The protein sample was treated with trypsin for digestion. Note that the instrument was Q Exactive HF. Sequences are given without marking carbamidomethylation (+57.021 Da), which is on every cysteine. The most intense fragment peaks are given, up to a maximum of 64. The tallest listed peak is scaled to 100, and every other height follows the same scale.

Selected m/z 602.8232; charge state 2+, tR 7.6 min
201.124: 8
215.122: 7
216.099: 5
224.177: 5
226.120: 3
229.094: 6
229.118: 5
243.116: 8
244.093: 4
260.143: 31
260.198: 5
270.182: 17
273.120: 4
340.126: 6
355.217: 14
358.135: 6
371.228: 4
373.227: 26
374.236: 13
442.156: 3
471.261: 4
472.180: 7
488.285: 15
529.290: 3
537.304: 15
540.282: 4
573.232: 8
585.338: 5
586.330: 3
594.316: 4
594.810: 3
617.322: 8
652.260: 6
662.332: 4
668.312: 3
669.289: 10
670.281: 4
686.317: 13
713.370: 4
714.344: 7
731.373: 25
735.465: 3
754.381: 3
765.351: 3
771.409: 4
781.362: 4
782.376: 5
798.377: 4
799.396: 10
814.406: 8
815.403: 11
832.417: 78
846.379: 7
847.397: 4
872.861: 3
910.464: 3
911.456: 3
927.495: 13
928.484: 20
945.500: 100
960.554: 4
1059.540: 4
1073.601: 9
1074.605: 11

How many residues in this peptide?
10 residues long.

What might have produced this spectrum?
MKLTNENNIK, probability 0.99

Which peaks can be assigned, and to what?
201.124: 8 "unassigned"
215.122: 7 "unassigned"
216.099: 5 "internal TN"
224.177: 5 "unassigned"
226.120: 3 "unassigned"
229.094: 6 "internal NN"
229.118: 5 "unassigned"
243.116: 8 "b2-NH3"
244.093: 4 "internal NE"
260.143: 31 "b2"
260.198: 5 "y2"
270.182: 17 "unassigned"
273.120: 4 "unassigned"
340.126: 6 "internal NEN-H2O"
355.217: 14 "b3-H2O"
358.135: 6 "internal NEN"
371.228: 4 "unassigned"
373.227: 26 "b3"
374.236: 13 "y3"
442.156: 3 "unassigned"
471.261: 4 "y4-NH3"
472.180: 7 "internal NENN"
488.285: 15 "y4"
529.290: 3 "unassigned"
537.304: 15 "y9^2+"
540.282: 4 "unassigned"
573.232: 8 "unassigned"
585.338: 5 "unassigned"
586.330: 3 "unassigned"
594.316: 4 "prec-NH3^2+"
594.810: 3 "unassigned"
617.322: 8 "y5"
652.260: 6 "unassigned"
662.332: 4 "unassigned"
668.312: 3 "unassigned"
669.289: 10 "unassigned"
670.281: 4 "unassigned"
686.317: 13 "unassigned"
713.370: 4 "y6-H2O"
714.344: 7 "y6-NH3"
731.373: 25 "y6"
735.465: 3 "unassigned"
754.381: 3 "unassigned"
765.351: 3 "unassigned"
771.409: 4 "unassigned"
781.362: 4 "unassigned"
782.376: 5 "unassigned"
798.377: 4 "unassigned"
799.396: 10 "unassigned"
814.406: 8 "y7-H2O"
815.403: 11 "y7-NH3"
832.417: 78 "y7"
846.379: 7 "unassigned"
847.397: 4 "unassigned"
872.861: 3 "unassigned"
910.464: 3 "unassigned"
911.456: 3 "unassigned"
927.495: 13 "y8-H2O"
928.484: 20 "y8-NH3"
945.500: 100 "y8"
960.554: 4 "unassigned"
1059.540: 4 "unassigned"
1073.601: 9 "y9"
1074.605: 11 "y9 isotope"